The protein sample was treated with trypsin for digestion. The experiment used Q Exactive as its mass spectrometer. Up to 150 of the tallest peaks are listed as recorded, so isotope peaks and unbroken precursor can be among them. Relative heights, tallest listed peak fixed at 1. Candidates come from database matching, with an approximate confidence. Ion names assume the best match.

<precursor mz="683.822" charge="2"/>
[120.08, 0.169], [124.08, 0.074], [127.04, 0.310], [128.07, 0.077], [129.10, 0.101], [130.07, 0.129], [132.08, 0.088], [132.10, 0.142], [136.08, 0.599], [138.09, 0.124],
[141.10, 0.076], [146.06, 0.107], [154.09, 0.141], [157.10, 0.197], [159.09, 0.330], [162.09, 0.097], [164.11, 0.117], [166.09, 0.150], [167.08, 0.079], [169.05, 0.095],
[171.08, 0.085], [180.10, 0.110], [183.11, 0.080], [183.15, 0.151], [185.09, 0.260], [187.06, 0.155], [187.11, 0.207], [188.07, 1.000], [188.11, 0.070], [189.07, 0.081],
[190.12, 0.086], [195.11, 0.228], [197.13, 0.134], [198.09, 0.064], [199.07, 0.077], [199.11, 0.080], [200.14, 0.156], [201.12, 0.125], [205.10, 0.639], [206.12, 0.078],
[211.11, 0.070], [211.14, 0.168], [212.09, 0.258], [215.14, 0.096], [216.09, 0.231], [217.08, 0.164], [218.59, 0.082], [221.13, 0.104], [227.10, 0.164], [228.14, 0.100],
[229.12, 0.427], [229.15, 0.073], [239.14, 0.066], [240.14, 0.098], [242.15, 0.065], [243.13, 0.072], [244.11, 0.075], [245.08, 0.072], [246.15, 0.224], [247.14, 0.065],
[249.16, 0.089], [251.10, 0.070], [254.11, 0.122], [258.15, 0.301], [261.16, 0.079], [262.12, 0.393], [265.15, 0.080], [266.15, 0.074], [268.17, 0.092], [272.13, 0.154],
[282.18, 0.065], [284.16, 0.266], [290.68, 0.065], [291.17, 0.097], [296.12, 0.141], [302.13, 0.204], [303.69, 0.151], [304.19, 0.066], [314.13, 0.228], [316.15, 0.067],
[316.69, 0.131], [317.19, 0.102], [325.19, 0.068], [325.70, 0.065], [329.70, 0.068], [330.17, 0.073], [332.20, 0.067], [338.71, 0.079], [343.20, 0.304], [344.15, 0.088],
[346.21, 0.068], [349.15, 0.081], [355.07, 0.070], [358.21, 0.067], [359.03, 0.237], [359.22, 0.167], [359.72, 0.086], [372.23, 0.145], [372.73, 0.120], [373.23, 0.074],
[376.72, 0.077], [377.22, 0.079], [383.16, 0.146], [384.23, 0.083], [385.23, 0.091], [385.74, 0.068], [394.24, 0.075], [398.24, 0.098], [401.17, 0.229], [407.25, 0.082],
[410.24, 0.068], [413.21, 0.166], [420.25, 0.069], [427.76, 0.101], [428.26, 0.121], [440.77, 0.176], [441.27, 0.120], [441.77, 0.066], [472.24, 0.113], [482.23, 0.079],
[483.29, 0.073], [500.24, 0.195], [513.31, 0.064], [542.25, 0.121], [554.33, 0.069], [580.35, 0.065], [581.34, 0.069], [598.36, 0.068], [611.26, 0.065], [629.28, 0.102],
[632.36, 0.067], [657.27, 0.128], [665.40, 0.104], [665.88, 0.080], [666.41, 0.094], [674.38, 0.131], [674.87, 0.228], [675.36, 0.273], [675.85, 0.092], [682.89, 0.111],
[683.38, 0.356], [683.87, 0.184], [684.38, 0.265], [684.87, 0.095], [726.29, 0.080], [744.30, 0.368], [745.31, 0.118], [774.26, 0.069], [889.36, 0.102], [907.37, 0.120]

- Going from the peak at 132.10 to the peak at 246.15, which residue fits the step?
  The residue matching the gap of 114.05 is asparagine (N), residue mass 114.04.

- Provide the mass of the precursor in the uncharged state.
  Taking the proton mass 1.00728 off the m/z and then multiplying by 2 gives 1365.629 Da.

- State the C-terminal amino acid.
  That is leucine or isoleucine (L/I).

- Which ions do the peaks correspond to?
  132.10 [y1 +L]; 246.15 [y2 +N]; 185.09 [b2 +SP]; 272.13 [b3 +S]; 401.17 [b4 +E]; 500.24 [b5 +V]; 629.28 [b6 +E]; 744.30 [b7 +D]; 907.37 [b8 +Y]; 228.14 [y2-H2O]; 229.12 [y2-NH3]; 330.17 [y3-NH3]; 167.08 [b2-H2O]; 254.11 [b3-H2O]; 383.16 [b4-H2O]; 482.23 [b5-H2O]; 611.26 [b6-H2O]; 726.29 [b7-H2O]; 889.36 [b8-H2O]; 157.10 [a2]; 296.12 [int. PSE-H2O]; 314.13 [int. PSE]; 316.15 [int. SEV]; 413.21 [int. PSEV]; 542.25 [int. PSEVE]; 657.27 [int. PSEVED]; 136.08 [imm Y]; 745.31 [b7 iso1]

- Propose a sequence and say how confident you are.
  SPSEVEDYLTNL (0.99)

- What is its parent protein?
  Proteasome subunit alpha type (AA0117_g7554, A0A4V1WRC2, Alternaria alternata), residues 268 to 279 (shared; other genes: 1).

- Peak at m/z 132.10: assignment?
  The peak at m/z 132.10 is assigned to y1, which represents the last residue (L), charge 1+.